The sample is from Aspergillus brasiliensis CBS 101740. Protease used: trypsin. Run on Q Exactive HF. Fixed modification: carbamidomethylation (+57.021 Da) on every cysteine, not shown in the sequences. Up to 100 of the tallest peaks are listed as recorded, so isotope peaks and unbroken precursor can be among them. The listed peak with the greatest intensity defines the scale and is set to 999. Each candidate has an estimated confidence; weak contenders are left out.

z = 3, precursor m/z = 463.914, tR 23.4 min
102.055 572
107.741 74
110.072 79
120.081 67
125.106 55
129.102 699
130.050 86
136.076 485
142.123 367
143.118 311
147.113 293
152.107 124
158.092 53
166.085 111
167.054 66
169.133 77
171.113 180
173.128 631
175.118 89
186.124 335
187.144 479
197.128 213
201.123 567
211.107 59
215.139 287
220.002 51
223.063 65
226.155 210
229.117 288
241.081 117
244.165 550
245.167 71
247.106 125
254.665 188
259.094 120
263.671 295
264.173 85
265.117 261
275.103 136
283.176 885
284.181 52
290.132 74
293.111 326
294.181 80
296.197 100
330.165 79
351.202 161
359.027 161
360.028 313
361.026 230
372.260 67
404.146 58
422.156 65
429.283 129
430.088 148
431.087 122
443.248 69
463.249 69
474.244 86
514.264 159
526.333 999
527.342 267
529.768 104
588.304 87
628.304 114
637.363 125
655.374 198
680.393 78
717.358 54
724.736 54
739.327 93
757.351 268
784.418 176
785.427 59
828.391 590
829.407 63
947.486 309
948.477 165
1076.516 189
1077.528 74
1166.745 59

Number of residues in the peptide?
12 residues.

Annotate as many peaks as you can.
ion	m/z
immonium E	102.06
y1-H2O+	129.10
immonium Y	136.08
y1+	147.11
a2+	187.14
b2-H2O+	197.13
b2+	215.14
y2-H2O+	226.16
y2+	244.17
y2+ isotope	245.17
y5++	263.67
y5++ isotope	264.17
internal PGK	283.18
internal PGK isotope	284.18
b3-H2O+	296.20
internal TVE	330.17
y3+	372.26
internal EYE-H2O	404.15
internal EYE	422.16
y4+	429.28
b4+	443.25
y8++	474.24
y5+	526.33
y5+ isotope	527.34
y10++	588.30
y6-H2O+	637.36
y6+	655.37
y7+	784.42
y7+ isotope	785.43
y8+	947.49
y9+	1076.52
y9+ isotope	1077.53

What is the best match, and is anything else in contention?
LTVEYEEPGKPK, almost certain, 99%
Likely interfering peptide: VAENYGFK (2+, m/z 464.23): b2+ 171.11, y2+ 294.18, y3+ 351.20, y4+ 514.26, y5+ 628.30, y6+ 757.35, y7+ 828.39